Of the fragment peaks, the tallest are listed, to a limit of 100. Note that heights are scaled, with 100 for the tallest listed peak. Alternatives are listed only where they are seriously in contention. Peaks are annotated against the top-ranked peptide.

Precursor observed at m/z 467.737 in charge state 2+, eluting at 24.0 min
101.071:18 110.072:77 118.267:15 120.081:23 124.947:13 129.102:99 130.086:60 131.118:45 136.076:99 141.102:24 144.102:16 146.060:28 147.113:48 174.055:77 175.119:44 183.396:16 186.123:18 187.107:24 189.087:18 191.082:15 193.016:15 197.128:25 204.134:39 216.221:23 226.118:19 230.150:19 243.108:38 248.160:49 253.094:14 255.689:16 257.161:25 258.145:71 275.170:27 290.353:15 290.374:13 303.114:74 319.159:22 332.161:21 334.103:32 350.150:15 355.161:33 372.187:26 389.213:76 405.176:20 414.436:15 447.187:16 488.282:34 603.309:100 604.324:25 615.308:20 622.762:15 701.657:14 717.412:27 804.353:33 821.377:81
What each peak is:
m/z 101.071: imm(Q)
m/z 129.102: y1-H2O
m/z 130.086: y1-NH3
m/z 147.113: y1
m/z 257.161: y2-H2O
m/z 258.145: y2-NH3
m/z 275.170: y2
m/z 332.161: b2
m/z 372.187: y3-NH3
m/z 389.213: y3
m/z 447.187: b3
m/z 488.282: y4
m/z 603.309: y5
m/z 804.353: y6-NH3
m/z 821.377: y6
Sequence: IW(+31.99)DVNQK
P(correct): 90%
Matched intensity: 39% | Source protein: Interleukin-1 receptor antagonist protein (IL1RN, P18510) | Location: 40-46 | Taxon: Homo sapiens | Measured neutral mass: 933.459 Da | Order not fixed by the main ion series: none

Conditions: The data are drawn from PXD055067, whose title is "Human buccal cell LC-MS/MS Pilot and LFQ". Organism: Homo sapiens. Pilot label-free proteomics of buccal cell lysates comparing patients with schizophrenia and matched healthy control subjects, to find easy-to-collect biomarkers. Buccal swab proteins were profiled by data-dependent nanoLC-MS/MS. Sample details: material: buccal epithelial cells; clinical group: healthy control. The proteins underwent trypsin digestion. Fragment spectra were generated by HCD and measured on Q Exactive HF-X.